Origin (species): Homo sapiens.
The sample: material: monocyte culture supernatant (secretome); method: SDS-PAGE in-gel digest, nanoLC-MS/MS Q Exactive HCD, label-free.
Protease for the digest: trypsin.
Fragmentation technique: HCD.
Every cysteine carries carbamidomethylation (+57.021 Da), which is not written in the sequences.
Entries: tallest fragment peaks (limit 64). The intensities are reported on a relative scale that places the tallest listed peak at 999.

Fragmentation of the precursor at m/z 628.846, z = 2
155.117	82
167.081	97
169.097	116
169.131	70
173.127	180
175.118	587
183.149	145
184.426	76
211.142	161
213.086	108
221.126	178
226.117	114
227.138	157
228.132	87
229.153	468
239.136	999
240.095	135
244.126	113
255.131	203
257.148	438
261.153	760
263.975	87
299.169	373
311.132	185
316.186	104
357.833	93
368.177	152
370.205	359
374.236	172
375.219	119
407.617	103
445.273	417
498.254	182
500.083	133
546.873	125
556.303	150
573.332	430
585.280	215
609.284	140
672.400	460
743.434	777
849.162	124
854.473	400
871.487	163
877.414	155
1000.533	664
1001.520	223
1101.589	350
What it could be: {"(+42.01)-LTEQAVQAINK": "99%"}
Calculated mass: 1255.6772 Da
Intensity explained: 66%
Annotated peaks: b2-H2O 239.14; y7 743.43; y2 261.15; y9 1000.53; a2 229.15; y6 672.40; b2 257.15; y5 573.33; y4 445.27; y8-NH3 854.47; int(QAV) 299.17; int(AVQA) 370.21; y10 1101.59; b5 585.28; y3 374.24; y8 871.49; b3-H2O 368.18; y5-NH3 556.30; y2-NH3 244.13; int(VQ) 228.13